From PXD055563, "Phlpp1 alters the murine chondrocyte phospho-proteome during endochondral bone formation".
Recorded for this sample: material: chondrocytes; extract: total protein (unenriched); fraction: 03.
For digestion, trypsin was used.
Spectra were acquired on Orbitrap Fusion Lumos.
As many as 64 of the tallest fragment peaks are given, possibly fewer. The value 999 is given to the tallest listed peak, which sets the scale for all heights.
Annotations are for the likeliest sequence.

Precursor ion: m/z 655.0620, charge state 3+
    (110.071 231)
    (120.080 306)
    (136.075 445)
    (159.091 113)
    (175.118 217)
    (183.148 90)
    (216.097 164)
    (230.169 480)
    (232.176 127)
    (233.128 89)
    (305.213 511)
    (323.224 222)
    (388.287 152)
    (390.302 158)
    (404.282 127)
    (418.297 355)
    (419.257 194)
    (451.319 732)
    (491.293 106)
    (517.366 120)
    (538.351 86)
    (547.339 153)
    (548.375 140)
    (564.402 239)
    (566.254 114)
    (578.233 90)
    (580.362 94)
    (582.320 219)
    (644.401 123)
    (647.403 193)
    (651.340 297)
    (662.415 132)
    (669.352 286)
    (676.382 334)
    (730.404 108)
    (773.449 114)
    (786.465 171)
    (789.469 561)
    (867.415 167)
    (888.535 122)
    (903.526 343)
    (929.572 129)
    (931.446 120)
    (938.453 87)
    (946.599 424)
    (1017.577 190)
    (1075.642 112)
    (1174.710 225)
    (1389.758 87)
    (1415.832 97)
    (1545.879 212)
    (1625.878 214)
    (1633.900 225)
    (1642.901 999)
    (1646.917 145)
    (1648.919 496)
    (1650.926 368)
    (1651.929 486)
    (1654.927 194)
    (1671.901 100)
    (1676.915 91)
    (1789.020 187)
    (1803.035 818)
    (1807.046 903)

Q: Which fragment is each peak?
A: 451.319 is y1, 580.362 is y2, 946.599 is y5, 1075.642 is y6, 1174.710 is y7, 644.401 is y8^2, 1545.879 is y10, 773.449 is y10^2, 418.297 is b1, 547.339 is b2, 676.382 is b3, 789.469 is b4, 888.535 is b5, 1017.577 is b6, 929.572 is y5-NH3, 390.302 is a1, 305.213 is whole tag

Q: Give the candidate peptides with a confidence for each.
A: [TMTpro]-IEEIVEPLREK[TMTpro], probability 0.99

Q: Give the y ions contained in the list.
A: y1, y2, y5, y6, y7, y8 and y10.